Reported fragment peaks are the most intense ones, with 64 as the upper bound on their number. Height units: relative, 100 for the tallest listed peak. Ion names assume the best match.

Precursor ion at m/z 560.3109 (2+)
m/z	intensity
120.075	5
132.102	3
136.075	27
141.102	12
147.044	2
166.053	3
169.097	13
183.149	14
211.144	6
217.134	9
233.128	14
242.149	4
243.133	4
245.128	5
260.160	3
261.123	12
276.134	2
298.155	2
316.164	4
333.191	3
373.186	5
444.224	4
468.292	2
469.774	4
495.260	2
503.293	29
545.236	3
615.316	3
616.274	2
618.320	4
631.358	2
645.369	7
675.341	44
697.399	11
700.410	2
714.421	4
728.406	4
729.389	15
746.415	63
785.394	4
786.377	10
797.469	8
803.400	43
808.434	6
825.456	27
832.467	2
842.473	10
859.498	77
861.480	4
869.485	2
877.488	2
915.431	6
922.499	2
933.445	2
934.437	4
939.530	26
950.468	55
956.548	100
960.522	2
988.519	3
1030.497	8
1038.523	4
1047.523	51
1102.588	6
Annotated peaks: 132.102 = y1, 136.075 = immonium Y, 183.149 = internal-PI-CO, 211.144 = internal-PI, 233.128 = a2, 242.149 = y2-H2O, 243.133 = y2-NH3, 260.160 = y2, 261.123 = b2, 468.292 = internal-PITR, 469.774 = y8-H2O 2+, 631.358 = b5, 645.369 = y5, 697.399 = internal-PITRTQ, 728.406 = y6-H2O, 729.389 = y6-NH3, 746.415 = y6, 842.473 = y7-NH3, 859.498 = y7, 939.530 = y8-NH3, 956.548 = y8, 960.522 = a8, 988.519 = b8
Peptide candidates:
#1 YPITRTQQL (prob. 0.99)
Formula: C50H82N14O15 | Mass error: -1.0 ppm | Explained intensity: 50% | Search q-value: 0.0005 | From protein: 12S rRNA N(4)-cytidine methyltransferase METTL15 (METTL15, A6NJ78) | Protein positions: 246-254 | Protein's organism: Homo sapiens | Order not fixed by the main ion series: T6-Q7
Likely also present: APFQGDQRSL, charge 2, m/z 559.78; its peaks: 169.097 = b2, 316.164 = b3, 444.224 = b4, 503.293 = y4, 616.274 = b6, 618.320 = y5, 675.341 = y6, 803.400 = y7, 950.468 = y8, 1047.523 = y9

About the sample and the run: Species of origin: Homo sapiens. Sample details: strain: C1R.B*07:02; material: B-lymphoblastoid cells; genotype: transfected with HLA-B*07:02; treatment: uninfected; extract: HLA class I peptides immunopurified with W6/32 antibody; fraction: pool 2. Digestion: none; peptides measured without protease treatment. The experiment used Q Exactive as its mass spectrometer.